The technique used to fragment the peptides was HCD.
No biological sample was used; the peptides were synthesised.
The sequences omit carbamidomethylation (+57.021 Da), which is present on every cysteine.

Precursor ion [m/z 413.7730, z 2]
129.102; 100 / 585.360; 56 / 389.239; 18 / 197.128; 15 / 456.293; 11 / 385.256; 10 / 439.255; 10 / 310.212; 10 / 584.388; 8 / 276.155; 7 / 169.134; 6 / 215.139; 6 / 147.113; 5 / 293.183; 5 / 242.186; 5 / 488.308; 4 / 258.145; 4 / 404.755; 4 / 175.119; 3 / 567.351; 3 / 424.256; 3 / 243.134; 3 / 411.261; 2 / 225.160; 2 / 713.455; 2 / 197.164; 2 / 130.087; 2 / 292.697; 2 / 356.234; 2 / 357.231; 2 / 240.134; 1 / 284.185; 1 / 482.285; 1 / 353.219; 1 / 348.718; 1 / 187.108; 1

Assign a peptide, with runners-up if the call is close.
LKPVLEK
Confidence: very high, 99%
Alternative assignments: n/a

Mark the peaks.
- 147.113: y1 +K
- 276.155: y2 +E
- 389.239: y3 +L
- 488.308: y4 +V
- 585.360: y5 +P
- 293.183: y5 2+
- 713.455: y6 +K
- 357.231: y6 2+
- 242.186: b2 +LK
- 129.102: y1-H2O
- 130.087: y1-NH3
- 258.145: y2-H2O
- 567.351: y5-H2O
- 348.718: y6-NH3 2+
- 225.160: b2-NH3
- 310.212: internal PVL
- 439.255: internal PVLE

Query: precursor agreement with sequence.
Calculated m/z: 413.7735; error: -1.1 ppm.